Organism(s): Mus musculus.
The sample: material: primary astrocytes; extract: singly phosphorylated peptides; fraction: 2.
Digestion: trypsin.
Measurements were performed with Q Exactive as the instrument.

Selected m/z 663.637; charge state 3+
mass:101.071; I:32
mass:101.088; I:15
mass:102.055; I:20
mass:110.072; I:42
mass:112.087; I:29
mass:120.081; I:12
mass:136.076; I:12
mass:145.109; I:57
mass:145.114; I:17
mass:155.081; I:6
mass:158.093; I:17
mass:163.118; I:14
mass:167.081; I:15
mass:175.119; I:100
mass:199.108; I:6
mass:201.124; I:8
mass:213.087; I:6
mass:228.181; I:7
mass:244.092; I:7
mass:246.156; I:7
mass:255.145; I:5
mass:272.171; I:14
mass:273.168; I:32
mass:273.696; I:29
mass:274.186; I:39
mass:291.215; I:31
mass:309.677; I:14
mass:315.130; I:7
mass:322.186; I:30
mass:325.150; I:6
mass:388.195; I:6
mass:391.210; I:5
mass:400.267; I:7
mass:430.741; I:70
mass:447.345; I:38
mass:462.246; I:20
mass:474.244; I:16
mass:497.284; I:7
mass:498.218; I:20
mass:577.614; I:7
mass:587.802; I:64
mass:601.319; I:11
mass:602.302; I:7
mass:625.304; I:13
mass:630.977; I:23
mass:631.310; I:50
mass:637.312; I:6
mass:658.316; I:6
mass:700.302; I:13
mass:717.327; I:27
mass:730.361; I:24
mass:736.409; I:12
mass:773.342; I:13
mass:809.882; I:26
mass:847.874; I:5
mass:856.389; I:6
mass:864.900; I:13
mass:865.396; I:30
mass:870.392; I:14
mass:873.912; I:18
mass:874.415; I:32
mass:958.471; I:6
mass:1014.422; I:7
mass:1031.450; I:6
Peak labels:
175.119	y1
430.741	y7-98^2
587.802	y10-98^2
145.109	intact tag
631.310	prec-98^3+i
101.071	Imm-Q
273.168	b1
322.186	y2
112.087	Imm-R-17
717.327	b5
809.882	y14-98^2
630.977	prec-98^3
102.055	Imm-E
462.246	y4-98
158.093	y1-17
474.244	b3
309.677	y5-98^2
700.302	b5-17
120.081	Imm-F
1014.422	b8-17
315.130	int QDA
602.302	b4
1031.450	b8
391.210	y3-98
Best candidate: (itraq4)-QSNQDAQDIERAS(ph)FR (prob. 99%)
PTMs: an iTRAQ 4-plex tag on the N-terminus and phosphorylation on S13 | Chemical formula: C75[13C]3H126N26[15N]O32P | Calculated monoisotopic mass: 1987.8871 Da | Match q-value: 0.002 | Protein's organism: Mus musculus | Order not fixed by the main ion series: S2-N3, A6-D8, I9-S13